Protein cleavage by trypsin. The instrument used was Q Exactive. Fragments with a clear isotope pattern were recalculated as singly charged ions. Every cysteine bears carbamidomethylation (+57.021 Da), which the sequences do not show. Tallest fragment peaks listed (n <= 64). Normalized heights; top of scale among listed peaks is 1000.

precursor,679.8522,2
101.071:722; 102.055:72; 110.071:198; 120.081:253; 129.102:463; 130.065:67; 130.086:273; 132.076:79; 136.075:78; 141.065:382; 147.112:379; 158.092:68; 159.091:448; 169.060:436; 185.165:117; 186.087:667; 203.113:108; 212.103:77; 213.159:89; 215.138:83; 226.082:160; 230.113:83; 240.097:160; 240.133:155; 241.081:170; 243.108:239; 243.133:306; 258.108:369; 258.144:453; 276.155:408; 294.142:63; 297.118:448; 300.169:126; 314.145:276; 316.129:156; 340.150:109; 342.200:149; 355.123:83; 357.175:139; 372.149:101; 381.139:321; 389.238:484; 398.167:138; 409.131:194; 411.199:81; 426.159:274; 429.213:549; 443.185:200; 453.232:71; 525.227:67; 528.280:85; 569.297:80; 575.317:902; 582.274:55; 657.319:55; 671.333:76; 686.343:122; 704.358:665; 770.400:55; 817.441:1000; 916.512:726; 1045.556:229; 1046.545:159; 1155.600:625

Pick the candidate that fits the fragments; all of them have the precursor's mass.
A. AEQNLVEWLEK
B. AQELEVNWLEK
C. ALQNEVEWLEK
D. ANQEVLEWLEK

The answer is D, ANQEVLEWLEK. The b and y ion matches total 7 for A, 4 for B, 5 for C and 11 for D.

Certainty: secure, 99%
Annotation:
mz,ion
101.071,immonium Q
102.055,immonium E
129.102,y1-H2O
130.086,y1-NH3
147.112,y1
158.092,a2
159.091,immonium W
169.060,b2-NH3
185.165,VL-CO internal
186.087,b2
213.159,VL internal
215.138,LE-CO internal
230.113,QE-CO internal
240.097,QE-H2O internal
243.108,NQ internal
243.133,LE internal
258.108,QE internal
258.144,y2-H2O
276.155,y2
297.118,b3-NH3
300.169,WL internal
314.145,b3
316.129,EW internal
342.200,EVL internal
357.175,QEV internal
372.149,NQE internal
389.238,y3
411.199,LEW-H2O internal
426.159,b4-NH3
429.213,LEW internal
443.185,b4
525.227,b5-NH3
528.280,VLEW internal
575.317,y4
671.333,precursor-NH3^2
686.343,y5-H2O
704.358,y5
817.441,y6
916.512,y7
1045.556,y8
1155.600,y9-H2O